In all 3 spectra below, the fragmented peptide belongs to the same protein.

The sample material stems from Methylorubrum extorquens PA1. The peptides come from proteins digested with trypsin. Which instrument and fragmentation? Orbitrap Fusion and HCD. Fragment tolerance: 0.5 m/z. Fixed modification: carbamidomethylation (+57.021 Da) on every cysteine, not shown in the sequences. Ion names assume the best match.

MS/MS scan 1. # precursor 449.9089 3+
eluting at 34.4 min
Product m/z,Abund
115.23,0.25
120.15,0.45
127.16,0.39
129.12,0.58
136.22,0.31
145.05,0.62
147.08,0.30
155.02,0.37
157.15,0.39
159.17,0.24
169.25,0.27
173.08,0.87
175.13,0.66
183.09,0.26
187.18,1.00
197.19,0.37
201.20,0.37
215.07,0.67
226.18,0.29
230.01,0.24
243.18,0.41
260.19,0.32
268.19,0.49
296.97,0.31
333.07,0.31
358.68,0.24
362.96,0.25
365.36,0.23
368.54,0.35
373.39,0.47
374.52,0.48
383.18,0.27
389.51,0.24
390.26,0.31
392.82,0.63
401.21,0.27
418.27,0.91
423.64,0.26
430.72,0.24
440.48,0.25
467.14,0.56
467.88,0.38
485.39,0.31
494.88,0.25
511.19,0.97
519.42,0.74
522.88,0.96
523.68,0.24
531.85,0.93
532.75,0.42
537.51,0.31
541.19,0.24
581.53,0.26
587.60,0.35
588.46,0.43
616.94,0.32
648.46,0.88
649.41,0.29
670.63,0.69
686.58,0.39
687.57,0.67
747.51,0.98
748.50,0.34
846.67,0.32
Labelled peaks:
175.13 y1 +R
418.27 y3 +KD
519.42 y4 +T
648.46 y5 +E
747.51 y6 +V
374.52 y6^2
846.67 y7 +V
423.64 y7^2
531.85 y9^2 +ES
588.46 y10^2 +L
392.82 y10^3
173.08 b2 +AT
587.60 b11^2
157.15 y1-18
401.21 y3-17
365.36 y6-18^2
145.05 a2
649.41 y5 M+1
748.50 y6 M+1
Best match: ATLESVVETKDR
Certainty: almost certain

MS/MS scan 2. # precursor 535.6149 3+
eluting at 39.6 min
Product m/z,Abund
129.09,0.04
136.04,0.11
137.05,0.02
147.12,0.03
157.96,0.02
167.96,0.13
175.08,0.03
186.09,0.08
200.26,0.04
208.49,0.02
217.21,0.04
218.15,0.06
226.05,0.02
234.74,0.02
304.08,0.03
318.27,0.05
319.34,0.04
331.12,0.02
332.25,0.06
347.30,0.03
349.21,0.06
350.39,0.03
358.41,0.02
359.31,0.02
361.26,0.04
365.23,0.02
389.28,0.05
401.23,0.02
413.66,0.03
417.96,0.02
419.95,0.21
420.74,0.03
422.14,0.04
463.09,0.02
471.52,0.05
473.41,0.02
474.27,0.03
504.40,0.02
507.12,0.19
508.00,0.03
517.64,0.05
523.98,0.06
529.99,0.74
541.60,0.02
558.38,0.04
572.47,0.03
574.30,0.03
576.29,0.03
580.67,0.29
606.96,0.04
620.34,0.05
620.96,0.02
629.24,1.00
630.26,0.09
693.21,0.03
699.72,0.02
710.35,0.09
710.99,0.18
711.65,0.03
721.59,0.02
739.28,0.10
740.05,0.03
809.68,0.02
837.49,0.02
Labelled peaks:
175.08 y1 +R
558.38 y5
507.12 y9^2
580.67 y10^2 +F
629.24 y11^2 +P
419.95 y11^3
710.35 y12^2 +Y
739.28 y13^2 +G
186.09 b2 +QG
349.21 b3 +Y
167.96 b2-18
529.99 precursor-18^3
136.04 Y immonium
Best match: QGYPFAQVRPTGQR
Certainty: almost certain

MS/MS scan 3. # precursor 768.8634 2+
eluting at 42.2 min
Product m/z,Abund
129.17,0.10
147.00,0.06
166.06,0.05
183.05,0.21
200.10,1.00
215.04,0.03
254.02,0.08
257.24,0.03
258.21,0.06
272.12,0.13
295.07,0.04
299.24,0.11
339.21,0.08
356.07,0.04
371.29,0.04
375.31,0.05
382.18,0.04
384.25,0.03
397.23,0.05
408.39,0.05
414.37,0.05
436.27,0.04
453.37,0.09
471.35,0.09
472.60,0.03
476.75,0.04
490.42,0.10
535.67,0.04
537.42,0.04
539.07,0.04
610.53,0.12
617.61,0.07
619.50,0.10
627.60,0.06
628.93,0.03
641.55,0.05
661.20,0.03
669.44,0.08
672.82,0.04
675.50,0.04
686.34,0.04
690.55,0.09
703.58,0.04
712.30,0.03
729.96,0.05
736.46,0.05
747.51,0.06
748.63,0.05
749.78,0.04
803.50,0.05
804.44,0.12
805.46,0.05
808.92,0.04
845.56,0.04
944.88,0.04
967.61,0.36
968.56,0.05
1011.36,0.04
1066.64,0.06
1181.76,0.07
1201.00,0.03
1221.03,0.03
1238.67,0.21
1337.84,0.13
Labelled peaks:
375.31 y3 +VEK
490.42 y4 +D
619.50 y5 +E
690.55 y6 +A
804.44 y7 +N
967.61 y8 +Y
1066.64 y9 +V
1181.76 y10 +D
1238.67 y11 +G
1337.84 y12 +V
669.44 y12^2
200.10 b2 +AQ
299.24 b3 +V
471.35 b5 +GD
129.17 y1-18
258.21 y2-18
183.05 b2-17
339.21 b4-17
453.37 b5-18
805.46 y7 M+1
968.56 y8 M+1
Best match: AQVGDVYNAEDVEK
Certainty: almost certain

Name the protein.
Outer membrane protein assembly factor BamA (bamA, A0A2N9ASX0).

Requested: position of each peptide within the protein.
ATLESVVETKDR (122-133), AQVGDVYNAEDVEK (304-317), QGYPFAQVRPTGQR (329-342).

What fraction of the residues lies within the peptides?
Coverage = 40/864 residues = 5%.